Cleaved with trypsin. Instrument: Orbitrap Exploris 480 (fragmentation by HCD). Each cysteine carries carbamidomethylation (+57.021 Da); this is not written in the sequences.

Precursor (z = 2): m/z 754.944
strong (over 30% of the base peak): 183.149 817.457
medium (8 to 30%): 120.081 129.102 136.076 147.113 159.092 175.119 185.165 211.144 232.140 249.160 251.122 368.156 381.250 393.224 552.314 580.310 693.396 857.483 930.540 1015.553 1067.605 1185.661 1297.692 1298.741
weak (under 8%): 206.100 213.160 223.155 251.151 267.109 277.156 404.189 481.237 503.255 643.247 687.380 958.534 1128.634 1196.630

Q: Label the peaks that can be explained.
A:
| m/z | ion |
|---|---|
| 175.119 | y1 |
| 183.149 | a2 |
| 211.144 | b2 |
| 232.140 | y2 |
| 381.250 | b4 |
| 404.189 | y4 |
| 503.255 | y5 |
| 687.380 | y7 |
| 857.483 | y9 |
| 958.534 | y10 |
| 1015.553 | y11 |
| 1128.634 | y12 |
| 1185.661 | y13 |
| 1298.741 | y14 |

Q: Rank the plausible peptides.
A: PLLGLGTGIAIVGDGR
Probability: 99%

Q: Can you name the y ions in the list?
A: y1, y2, y4, y5, y7, y9, y10, y11, y12, y13 and y14.